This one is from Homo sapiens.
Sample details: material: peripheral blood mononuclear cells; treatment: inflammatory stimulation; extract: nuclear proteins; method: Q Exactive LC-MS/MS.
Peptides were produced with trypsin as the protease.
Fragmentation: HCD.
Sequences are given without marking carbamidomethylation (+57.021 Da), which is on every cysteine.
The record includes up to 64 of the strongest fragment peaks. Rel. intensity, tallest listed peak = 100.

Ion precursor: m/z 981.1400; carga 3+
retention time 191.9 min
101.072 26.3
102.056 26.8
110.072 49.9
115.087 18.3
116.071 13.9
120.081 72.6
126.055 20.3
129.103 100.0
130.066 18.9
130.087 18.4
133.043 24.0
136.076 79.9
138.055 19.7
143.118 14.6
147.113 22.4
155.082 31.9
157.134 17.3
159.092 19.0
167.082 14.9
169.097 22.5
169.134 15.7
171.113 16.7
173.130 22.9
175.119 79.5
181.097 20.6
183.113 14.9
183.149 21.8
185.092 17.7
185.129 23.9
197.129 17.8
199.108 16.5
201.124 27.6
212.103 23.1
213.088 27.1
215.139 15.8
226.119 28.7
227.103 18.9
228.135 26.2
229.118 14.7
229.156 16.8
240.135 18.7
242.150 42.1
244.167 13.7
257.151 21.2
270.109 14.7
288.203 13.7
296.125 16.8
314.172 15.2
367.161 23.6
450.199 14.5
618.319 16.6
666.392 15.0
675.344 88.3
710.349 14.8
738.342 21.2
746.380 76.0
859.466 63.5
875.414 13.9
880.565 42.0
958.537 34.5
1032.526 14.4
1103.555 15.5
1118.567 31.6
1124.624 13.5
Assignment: IAEFGGYIVQ(deam)NPGPDTYCVIAGSENIR
P(correct): 0.45
Other contenders: IAEFGGYIVQN(deam)PGPDTYCVIAGSENIR 0.40
Source protein: DNA ligase 4 (LIG4, P49917)
Position in protein: 682-708
Observed mass: 2940.398 Da
Peak annotations for the leading candidate:
175.119,y1
288.203,y2
618.319,y5
675.344,y6
746.380,y7
859.466,y8
958.537,y9
1118.567,y10
185.129,b2
314.172,b3
738.342,b7
157.134,a2
710.349,a7
242.150,internal-IAG
270.109,internal-GPD
367.161,internal-PGPD
102.056,imm E
120.081,imm F
133.043,imm C(cam)
136.076,imm Y